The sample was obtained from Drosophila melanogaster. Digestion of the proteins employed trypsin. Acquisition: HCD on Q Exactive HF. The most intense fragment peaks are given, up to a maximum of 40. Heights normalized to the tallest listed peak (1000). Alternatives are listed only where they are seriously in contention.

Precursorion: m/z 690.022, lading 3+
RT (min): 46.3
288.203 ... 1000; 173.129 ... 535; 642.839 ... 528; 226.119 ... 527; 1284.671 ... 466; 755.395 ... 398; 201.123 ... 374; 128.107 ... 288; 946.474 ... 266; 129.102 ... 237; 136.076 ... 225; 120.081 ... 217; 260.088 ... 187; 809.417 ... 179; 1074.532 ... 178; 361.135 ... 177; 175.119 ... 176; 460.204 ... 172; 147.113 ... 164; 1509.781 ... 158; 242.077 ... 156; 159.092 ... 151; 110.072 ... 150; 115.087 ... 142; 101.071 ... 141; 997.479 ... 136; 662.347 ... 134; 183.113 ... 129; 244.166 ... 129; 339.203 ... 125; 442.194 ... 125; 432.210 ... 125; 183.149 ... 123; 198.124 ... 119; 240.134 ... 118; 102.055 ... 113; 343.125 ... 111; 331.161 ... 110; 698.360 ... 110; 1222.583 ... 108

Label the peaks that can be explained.
mz,ion
175.119,y1+ +R
288.203,y2+ +L
662.347,y6+
809.417,y7+ +F
946.474,y8+ +H
1074.532,y9+ +Q
1284.671,y11+ +PI
642.839,y11++
1509.781,y13+ +PQ
755.395,y13++
201.123,b2+ +VT
460.204,b5+ +GSD
698.360,y12-NH3++
183.113,b2-H2O+
240.134,b3-H2O+
442.194,b5-H2O+
173.129,a2+
432.210,a5+
198.124,internal PQ-CO
226.119,internal PQ
242.077,internal GSD-H2O
260.088,internal GSD
339.203,internal QPI
361.135,internal TGSD
101.071,Imm-Q
110.072,Imm-H
120.081,Imm-F

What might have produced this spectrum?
{"VTGSDVPQPIQHFTSADLR": "99%"}

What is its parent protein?
ATP-dependent RNA helicase vasa (vas, P09052), residues 235 to 253.

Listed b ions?
b2 and b5.